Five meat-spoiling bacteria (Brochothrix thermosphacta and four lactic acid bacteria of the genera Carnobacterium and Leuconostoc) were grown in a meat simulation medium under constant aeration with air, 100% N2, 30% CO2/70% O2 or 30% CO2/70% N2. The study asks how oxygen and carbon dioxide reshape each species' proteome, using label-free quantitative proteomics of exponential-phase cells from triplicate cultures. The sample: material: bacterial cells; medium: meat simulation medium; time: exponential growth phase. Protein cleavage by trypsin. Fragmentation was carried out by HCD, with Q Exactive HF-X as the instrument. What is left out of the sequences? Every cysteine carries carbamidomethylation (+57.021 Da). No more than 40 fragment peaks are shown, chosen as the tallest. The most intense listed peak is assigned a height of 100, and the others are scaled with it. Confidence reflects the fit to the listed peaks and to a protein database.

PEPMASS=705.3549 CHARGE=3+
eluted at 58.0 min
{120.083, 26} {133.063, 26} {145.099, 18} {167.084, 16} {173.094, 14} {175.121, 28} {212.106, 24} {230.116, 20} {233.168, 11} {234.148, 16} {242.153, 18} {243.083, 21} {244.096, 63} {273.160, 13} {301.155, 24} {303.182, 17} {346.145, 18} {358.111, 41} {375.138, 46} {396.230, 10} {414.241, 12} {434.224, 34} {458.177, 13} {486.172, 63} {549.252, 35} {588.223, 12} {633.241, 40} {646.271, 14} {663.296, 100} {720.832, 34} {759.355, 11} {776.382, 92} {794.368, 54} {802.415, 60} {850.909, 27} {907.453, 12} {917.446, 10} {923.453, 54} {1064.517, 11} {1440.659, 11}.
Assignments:
imm F	120.08
a2	145.10
b2	173.09
b3-H2O	212.11
b3	230.12
y2	234.15
int. GAL	242.15
a4	273.16
b4	301.16
b5-H2O	396.23
b5	414.24
y13^2	720.83
y14^2	794.37
y7	802.42
y15^2	850.91
y16^2	907.45
y8	917.45
y9	1064.52
y13	1440.66
Assignment: ATGALLFGGFDFDPERGESK (99%)
Calculated monoisotopic mass: 2113.0116 Da | Intensity explained: 35% | Backbone bonds with an ion: 10 of 19 | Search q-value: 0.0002